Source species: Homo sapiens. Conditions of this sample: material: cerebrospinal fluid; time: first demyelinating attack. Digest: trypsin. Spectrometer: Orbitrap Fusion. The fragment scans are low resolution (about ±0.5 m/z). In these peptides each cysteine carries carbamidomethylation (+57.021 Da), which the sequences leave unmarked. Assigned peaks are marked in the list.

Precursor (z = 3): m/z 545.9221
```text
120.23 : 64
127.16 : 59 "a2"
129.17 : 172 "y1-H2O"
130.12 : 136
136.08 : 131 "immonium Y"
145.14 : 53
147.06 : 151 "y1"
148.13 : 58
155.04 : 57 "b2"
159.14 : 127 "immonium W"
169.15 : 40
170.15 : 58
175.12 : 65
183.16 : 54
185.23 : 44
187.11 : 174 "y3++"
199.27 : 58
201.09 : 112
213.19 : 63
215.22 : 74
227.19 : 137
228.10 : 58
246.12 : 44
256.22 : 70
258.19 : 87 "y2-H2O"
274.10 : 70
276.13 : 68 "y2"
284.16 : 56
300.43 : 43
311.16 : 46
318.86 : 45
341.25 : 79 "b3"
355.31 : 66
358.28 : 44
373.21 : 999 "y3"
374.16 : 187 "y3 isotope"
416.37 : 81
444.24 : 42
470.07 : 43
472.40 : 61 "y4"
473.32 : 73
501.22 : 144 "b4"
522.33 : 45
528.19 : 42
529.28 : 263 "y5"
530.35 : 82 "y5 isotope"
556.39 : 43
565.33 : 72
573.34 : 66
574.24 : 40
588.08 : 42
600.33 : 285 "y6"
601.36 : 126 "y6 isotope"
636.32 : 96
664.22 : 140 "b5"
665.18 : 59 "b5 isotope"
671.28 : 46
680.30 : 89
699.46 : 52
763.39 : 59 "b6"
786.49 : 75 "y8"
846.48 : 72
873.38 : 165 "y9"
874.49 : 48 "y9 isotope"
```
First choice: GPWCYVSGEAGVPEK
Est. probability: 0.99
Modifications: only the fixed ones; Molecular formula: C73H106N18O23S; Theoretical neutral mass: 1634.7399 Da; Bonds covered: 12 of 14; Protein: Phosphoinositide-3-kinase-interacting protein 1 (PIK3IP1, Q96FE7); Position in protein: 79-93; Taxon: Homo sapiens